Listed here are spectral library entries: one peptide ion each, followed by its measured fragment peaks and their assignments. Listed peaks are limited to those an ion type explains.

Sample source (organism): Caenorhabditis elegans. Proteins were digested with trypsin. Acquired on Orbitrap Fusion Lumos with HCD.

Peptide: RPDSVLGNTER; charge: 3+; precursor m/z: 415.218
1. 175.12 | 21% y1
2. 251.62 | 4% y4-NH3 2+
3. 254.16 | 6% b2
4. 304.16 | 6% y2
5. 369.19 | 28% b3
6. 405.21 | 15% y3
7. 428.22 | 4% a4
8. 438.21 | 19% b4-H2O
9. 456.22 | 70% b4
10. 502.23 | 5% y4-NH3
11. 519.26 | 16% y4
12. 527.30 | 44% a5
13. 537.28 | 10% b5-H2O
14. 555.29 | 86% b5
15. 558.26 | 6% y5-H2O
16. 559.25 | 21% y5-NH3
17. 576.28 | 100% y5
18. 640.38 | 7% a6
19. 668.38 | 6% b6
20. 672.34 | 7% y6-NH3
21. 689.36 | 30% y6
Reliability: very strong

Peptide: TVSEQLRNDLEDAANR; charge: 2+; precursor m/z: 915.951
1. 157.11 | 6% y1-H2O
2. 173.13 | 19% a2
3. 175.12 | 26% y1
4. 201.12 | 14% b2
5. 272.14 | 13% y2-NH3
6. 431.24 | 86% y4
7. 546.26 | 14% y5
8. 707.85 | 22% y12 2+
9. 788.39 | 42% y7
10. 906.94 | 23% prec-H2O 2+
11. 907.44 | 48% prec-NH3 2+
12. 1017.47 | 20% y9
13. 1043.51 | 37% b9
14. 1285.64 | 15% b11
15. 1286.67 | 10% y11
16. 1400.67 | 100% b12
17. 1656.78 | 12% b15
18. 1657.78 | 13% b15 iso1
Reliability: very strong

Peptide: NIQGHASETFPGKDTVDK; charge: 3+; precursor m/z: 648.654
1. 120.08 | 24% imm. F
2. 129.10 | 8% y1-H2O
3. 147.11 | 8% y1
4. 195.09 | 6% internal-GH
5. 200.14 | 70% a2
6. 228.14 | 12% b2
7. 262.14 | 9% y2
8. 430.23 | 49% y8 2+
9. 462.26 | 14% y4
10. 503.77 | 8% y9 2+
11. 577.28 | 9% y5
12. 621.32 | 8% b6
13. 762.40 | 22% y7
14. 794.89 | 26% y15 2+
15. 837.39 | 14% b8
16. 842.44 | 9% y8-NH3
17. 849.92 | 10% y16-H2O 2+
18. 850.40 | 29% y16-NH3 2+
19. 859.45 | 100% y8
20. 920.43 | 17% b9-H2O
21. 938.43 | 22% b9
22. 1067.50 | 8% b10-H2O
23. 1068.50 | 9% b10-H2O iso1
24. 1323.65 | 9% y12
25. 1394.66 | 9% y13
Reliability: very strong

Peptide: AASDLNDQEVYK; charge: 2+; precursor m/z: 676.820
1. 115.09 | 20% a2
2. 129.10 | 7% y1-H2O
3. 130.09 | 9% y1-NH3
4. 136.08 | 7% imm. Y
5. 143.08 | 42% b2
6. 147.11 | 21% y1
7. 203.07 | 15% internal-SD
8. 230.12 | 10% b3
9. 274.10 | 16% internal-ASD
10. 310.18 | 53% y2
11. 327.13 | 16% b4-H2O
12. 345.14 | 16% b4
13. 358.14 | 8% internal-NDQ
14. 387.19 | 9% internal-ASDL
15. 409.25 | 25% y3
16. 487.18 | 20% internal-NDQE
17. 538.29 | 15% y4
18. 605.78 | 8% y10 2+
19. 649.32 | 11% y5-NH3
20. 666.35 | 23% y5
21. 781.38 | 40% y6
22. 878.40 | 11% y7-NH3
23. 895.42 | 100% y7
24. 1008.51 | 37% y8
25. 1009.51 | 41% y8 iso1
26. 1123.53 | 20% y9
27. 1210.56 | 31% y10
Reliability: very strong